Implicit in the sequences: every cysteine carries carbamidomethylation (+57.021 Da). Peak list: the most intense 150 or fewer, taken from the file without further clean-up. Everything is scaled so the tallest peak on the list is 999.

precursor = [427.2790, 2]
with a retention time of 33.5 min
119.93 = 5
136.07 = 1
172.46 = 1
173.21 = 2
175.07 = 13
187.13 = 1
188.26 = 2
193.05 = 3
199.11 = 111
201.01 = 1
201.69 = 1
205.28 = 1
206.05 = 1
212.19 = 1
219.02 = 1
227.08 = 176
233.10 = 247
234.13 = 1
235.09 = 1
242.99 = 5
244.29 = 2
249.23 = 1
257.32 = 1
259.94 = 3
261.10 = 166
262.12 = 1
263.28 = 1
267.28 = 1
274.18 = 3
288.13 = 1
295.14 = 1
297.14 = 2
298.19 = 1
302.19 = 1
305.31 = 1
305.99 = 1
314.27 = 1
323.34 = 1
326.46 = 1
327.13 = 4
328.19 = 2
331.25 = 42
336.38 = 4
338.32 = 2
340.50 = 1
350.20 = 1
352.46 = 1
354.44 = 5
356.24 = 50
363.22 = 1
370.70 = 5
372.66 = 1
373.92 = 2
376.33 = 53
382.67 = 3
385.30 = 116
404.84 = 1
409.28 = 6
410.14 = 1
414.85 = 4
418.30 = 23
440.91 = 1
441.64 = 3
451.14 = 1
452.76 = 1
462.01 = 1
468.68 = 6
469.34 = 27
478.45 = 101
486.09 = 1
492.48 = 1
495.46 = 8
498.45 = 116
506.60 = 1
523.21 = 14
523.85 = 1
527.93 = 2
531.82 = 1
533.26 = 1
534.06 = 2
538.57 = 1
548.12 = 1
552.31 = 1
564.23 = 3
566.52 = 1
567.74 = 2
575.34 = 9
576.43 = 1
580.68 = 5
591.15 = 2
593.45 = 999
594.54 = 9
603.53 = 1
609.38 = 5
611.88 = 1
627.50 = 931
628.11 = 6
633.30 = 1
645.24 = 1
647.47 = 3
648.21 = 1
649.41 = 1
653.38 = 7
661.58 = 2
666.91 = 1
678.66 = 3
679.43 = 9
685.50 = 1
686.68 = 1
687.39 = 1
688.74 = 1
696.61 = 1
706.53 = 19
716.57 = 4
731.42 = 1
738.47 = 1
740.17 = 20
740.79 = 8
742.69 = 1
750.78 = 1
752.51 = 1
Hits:
  IIELPIR 99%
Modifications: none | Cleavages seen: 3 of 6 | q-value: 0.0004 | Protein: DNA-directed RNA polymerase subunit beta' (rpoC, A0A5D0WIR9) | Species: Acetobacterium wieringae | Neutral mass: 852.543 Da
Annotation: 199.11 [a2+], 227.08 [b2+], 356.24 [b3+], 385.30 [y3+], 418.30 [prec-H2O++], 469.34 [b4+], 498.45 [y4+], 627.50 [y5+]

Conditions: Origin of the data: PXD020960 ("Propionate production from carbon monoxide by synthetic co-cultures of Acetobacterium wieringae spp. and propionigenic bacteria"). Organisms in this study: Acetobacterium wieringae and Anaerotignum neopropionicum DSM 3847. Sample details: strain: Acetobacterium wieringae strain JM + Anaerotignum neopropionicum DSM 3847; material: cell pellet; treatment: carbon monoxide with 20 mM acetate; medium: basal medium with 1 mM formate, 0.1 g/L yeast extract, 20 mM acetate, CO/N2/CO2 (50:30:20) headspace; time: day 15; extract: SDS lysate, in-gel trypsin digest; fraction: gel slice 1. Cleaved with trypsin. MS instrument: LTQ Orbitrap | fragmentation: CID. Low-resolution MS/MS; allow 0.5 m/z on fragment masses.